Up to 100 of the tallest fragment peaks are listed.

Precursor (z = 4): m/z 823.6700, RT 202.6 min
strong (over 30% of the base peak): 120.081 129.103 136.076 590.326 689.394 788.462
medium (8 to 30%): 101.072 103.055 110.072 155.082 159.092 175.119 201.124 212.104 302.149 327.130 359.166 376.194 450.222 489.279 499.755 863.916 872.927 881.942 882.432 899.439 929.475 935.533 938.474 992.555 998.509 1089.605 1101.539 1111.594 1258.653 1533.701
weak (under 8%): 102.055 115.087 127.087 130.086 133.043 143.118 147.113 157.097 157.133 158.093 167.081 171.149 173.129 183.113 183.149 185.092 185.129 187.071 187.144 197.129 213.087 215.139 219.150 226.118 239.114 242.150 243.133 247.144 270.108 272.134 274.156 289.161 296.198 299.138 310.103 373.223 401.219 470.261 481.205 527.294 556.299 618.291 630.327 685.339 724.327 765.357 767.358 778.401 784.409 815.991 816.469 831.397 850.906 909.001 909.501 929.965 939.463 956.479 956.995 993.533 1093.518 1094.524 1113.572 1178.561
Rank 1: DLYHRVDVIFC[Carbamidomethyl]DKTIPNDPGFVVTLSNR with an M+1 precursor - 0.85
Formula: C147H228N40O44S
Theoretical neutral mass: 3289.6554 Da
Matched intensity: 74%
Bond coverage: 20 of 27
Source protein: Ubiquitin carboxyl-terminal hydrolase 7 (USP7, Q93009)
Location: 789-816
Protein's organism: Homo sapiens
Stretches of unproven order: D1-R5, C11-D12, P16-D18
Assignments: immonium H at 110.07, immonium F at 120.08, int(PG-CO) at 127.09, immonium C(cam) at 133.04, immonium Y at 136.08, int(PG) at 155.08, y(1)-NH3 at 158.09, y(1) at 175.12, int(DP-CO) at 185.09, int(TI-CO) at 187.14, int(TI-H2O) at 197.13, a(2) at 201.12, int(PN) at 212.10, int(DP) at 213.09, int(TI) at 215.14, int(FV-CO) at 219.15, int(FV) at 247.14, int(DPG) at 270.11, y(2)-NH3 at 272.13, y(2) at 289.16, int(PGF) at 302.15, int(PND) at 327.13, y(3)-NH3 at 359.17, y(3) at 376.19, int(PGFV) at 401.22, b(7) 2+ at 450.22, int(PNDPG) at 481.21, y(4) at 489.28, b(8) 2+ at 499.76, b(9) 2+ at 556.30, y(5) at 590.33, b(5) at 685.34, y(6) at 689.39, b(12) 2+ at 767.36, b(6) at 784.41, y(7) at 788.46, b(13) 2+ at 831.40, b(14)-H2O 2+ at 872.93, b(14) 2+ at 881.94, b(7) at 899.44, b(15)-H2O 2+ at 929.48, b(15)-NH3 2+ at 929.97, y(8) at 935.53, b(15) 2+ at 938.47, y(9) at 992.56, b(8) at 998.51, y(10) at 1089.61, b(18) 2+ at 1101.54, b(9) at 1111.59, b(20) 2+ at 1178.56, b(10) at 1258.65, b(12) at 1533.70

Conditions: The biological source of the sample is Homo sapiens. Sample details: material: peripheral blood mononuclear cells; treatment: untreated control; extract: cytoplasmic proteins; method: LC-MS/MS, Q Exactive. The protein sample was treated with trypsin for digestion. Fragmentation was carried out by HCD.